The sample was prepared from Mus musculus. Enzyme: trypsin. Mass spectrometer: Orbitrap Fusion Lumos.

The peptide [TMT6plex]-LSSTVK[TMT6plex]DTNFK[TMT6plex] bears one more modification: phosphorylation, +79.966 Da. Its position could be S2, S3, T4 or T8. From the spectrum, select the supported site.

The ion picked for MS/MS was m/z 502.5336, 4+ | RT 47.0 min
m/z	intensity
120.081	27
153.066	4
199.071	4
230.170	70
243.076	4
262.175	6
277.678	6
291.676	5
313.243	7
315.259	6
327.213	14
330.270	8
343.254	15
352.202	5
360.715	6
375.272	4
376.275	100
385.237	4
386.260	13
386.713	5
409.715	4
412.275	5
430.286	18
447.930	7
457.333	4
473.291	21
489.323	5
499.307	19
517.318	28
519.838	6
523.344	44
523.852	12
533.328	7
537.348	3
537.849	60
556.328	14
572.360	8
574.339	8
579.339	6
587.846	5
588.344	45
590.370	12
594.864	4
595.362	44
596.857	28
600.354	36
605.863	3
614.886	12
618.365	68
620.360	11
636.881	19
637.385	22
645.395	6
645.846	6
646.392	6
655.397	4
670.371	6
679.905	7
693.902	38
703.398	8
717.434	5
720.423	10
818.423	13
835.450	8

Checked against b6^2 at 537.849, b7^2 at 595.362 and b4 at 618.365: T8 fits, no fit for T4. b6^2 at 537.849, b7^2 at 595.362 and b4 at 618.365 will fit T8 but will not fit S3. The assignment to T8 agrees with b6^2 at 537.849, b7^2 at 595.362 and b4 at 618.365, while the assignment to S2 does not. The site of modification is T8; the peptide is [TMT6plex]-LSSTVK[TMT6plex]DT[Phospho]NFK[TMT6plex].

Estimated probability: 99%
Fragment matches:
  120.08 Imm-F
  230.17 tag ion
  262.18 y2^2
  315.26 a1
  343.25 b1
  360.72 y4-98^2
  376.28 y1
  412.28 b2-18
  430.29 b2
  457.33 int. VK[TMT6plex]
  473.29 int. K[TMT6plex]D
  489.32 a3
  499.31 b3-18
  517.32 b3
  523.34 y2
  537.85 b6^2
  572.36 int. VK[TMT6plex]D
  590.37 a4
  595.36 b7^2
  596.86 y6-98^2
  600.35 b4-18
  618.37 b4
  620.36 y3-17
  636.88 b8-98^2
  637.39 y3
  645.85 y6^2
  646.39 y7-98^2
  693.90 b9-98^2
  717.43 b5
  720.42 y4-98
  835.45 y5-98